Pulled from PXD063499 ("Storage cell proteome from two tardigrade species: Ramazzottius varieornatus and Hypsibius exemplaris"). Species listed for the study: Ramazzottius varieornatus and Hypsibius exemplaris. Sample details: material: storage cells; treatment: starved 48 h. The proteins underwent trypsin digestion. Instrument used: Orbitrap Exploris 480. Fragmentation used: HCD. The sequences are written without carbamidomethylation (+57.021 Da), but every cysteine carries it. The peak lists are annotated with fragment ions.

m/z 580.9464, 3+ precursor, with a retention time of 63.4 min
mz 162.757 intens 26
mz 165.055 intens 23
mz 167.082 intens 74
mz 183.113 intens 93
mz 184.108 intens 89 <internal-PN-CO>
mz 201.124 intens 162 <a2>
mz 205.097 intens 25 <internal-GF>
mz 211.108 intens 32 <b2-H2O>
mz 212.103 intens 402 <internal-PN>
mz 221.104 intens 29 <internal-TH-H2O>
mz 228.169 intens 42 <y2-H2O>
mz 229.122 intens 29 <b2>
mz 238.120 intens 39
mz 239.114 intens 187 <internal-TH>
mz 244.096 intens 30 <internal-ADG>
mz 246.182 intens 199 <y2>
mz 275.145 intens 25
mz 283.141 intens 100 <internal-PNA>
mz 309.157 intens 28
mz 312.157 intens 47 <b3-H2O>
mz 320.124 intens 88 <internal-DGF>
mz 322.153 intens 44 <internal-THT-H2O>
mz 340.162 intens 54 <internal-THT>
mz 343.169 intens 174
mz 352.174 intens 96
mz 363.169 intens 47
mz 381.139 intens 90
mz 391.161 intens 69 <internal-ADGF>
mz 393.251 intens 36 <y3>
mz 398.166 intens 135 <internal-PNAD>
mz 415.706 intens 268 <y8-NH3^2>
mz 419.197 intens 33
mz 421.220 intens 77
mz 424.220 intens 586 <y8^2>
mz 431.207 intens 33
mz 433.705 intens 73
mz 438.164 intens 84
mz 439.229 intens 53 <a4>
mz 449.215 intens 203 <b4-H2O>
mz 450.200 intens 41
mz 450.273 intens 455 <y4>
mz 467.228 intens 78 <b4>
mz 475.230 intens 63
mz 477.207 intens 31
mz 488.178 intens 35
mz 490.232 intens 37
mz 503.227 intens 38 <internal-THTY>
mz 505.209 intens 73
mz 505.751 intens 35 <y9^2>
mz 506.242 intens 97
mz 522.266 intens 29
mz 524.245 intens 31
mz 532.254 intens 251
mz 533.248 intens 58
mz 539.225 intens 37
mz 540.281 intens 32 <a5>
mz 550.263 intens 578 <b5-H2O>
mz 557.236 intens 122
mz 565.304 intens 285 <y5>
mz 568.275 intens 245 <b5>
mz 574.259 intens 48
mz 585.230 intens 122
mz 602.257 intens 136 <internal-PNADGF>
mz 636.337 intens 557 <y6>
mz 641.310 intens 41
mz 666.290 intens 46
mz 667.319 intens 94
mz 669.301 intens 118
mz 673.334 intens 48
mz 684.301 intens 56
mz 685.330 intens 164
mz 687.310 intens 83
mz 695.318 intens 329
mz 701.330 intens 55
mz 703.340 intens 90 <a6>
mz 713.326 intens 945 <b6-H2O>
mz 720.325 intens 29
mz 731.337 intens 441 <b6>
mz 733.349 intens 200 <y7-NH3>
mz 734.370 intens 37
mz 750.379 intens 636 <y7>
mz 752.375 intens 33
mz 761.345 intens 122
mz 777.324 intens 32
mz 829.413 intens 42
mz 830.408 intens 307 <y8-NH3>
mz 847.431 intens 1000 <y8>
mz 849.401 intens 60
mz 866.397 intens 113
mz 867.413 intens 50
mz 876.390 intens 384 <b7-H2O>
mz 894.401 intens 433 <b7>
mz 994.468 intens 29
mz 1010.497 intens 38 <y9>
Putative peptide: EVTHTYYPNADGFVK
Probability correct: 99%
Alternatives: none in contention
PTMs: none; Chemical formula: C80H113N19O25; Error: +1.1 ppm; Matched intensity: 73%; Bond coverage: 11 of 14; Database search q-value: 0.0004; Protein: Uncharacterized protein (BV898_07130, A0A1W0WUP5); Residues: 122-136; Precursor neutral mass: 1739.817 Da; Order taken from the database: E1-V2, T3-H4, V14-K15